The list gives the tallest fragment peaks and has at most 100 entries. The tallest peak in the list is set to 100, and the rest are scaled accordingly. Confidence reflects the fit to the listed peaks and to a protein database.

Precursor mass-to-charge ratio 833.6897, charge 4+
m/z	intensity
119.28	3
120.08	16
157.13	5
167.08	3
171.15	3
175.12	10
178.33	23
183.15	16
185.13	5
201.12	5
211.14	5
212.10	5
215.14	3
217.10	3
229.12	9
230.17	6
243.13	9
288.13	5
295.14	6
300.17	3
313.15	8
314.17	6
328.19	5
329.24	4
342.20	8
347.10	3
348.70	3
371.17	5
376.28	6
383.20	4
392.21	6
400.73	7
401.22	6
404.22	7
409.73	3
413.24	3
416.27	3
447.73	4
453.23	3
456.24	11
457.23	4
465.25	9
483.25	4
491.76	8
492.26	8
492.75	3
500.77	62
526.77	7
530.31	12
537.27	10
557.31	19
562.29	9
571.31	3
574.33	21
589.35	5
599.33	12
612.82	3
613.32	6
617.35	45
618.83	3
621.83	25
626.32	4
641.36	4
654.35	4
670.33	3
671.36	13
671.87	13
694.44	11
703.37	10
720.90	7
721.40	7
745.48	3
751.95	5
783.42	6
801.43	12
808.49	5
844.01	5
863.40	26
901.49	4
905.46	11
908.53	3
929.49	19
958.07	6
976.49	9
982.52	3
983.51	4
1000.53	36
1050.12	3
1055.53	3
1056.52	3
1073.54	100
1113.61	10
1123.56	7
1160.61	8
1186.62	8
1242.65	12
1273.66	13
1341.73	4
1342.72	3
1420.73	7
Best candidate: [TMT6plex]-VSNSPSQAIEVVELASAFSLPIC[Carbamidomethyl]EGLTQR - 99%
Mods: a TMT 6/10/11-plex tag on the N-terminus and carbamidomethylation on C23
Precursor mass error: -1.1 ppm
Bond coverage: 20 of 28
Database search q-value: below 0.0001
Source protein: Small ribosomal subunit protein mS39 (PTCD3, Q96EY7)
Protein's organism: Homo sapiens
Stretches of unproven order: P5-S6, V12-A17, G25-L26, T27-Q28
Identified fragments:
immonium F 120.08
int(AI-CO) 157.13
y1 175.12
int(LP-CO) 183.15
int(AI) 185.13
int(SL) 201.12
int(LP) 211.14
int(LT) 215.14
int(EV) 229.12
whole tag 230.17
int(IE) 243.13
int(PSQ-H2O) 295.14
int(PSQ) 313.15
int(AIE) 314.17
int(EVV) 328.19
b1 329.24
int(IEV) 342.20
int(C[Carbamidomethyl]EG) 347.10
int(PIC[Carbamidomethyl]) 371.17
y3 404.22
b2 416.27
int(EVVE) 457.23
b3 530.31
y9++ 537.27
y5-NH3 557.31
y5 574.33
a4 589.35
b4-H2O 599.33
b4 617.35
int(PSQAIE) 626.32
int(PIC[Carbamidomethyl]EGL) 670.33
y6 703.37
b6-H2O 783.42
b6 801.43
y7 863.40
a7 901.49
b7 929.49
y8 976.49
b8-H2O 982.52
b8-NH3 983.51
b8 1000.53
y9-H2O 1055.53
y9-NH3 1056.52
y9 1073.54
b9 1113.61
y10 1186.62
b10 1242.65
y11 1273.66
b11 1341.73
y12 1420.73

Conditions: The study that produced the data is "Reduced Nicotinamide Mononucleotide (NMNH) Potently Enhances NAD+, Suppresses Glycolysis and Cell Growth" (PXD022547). The biological material was derived from Homo sapiens. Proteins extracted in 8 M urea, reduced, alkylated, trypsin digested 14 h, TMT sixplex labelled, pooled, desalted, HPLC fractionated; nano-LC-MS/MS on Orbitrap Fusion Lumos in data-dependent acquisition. The sample: material: cultured cells. The proteins were cleaved with trypsin. The instrument was Orbitrap Fusion Lumos, and the fragmentation method was HCD.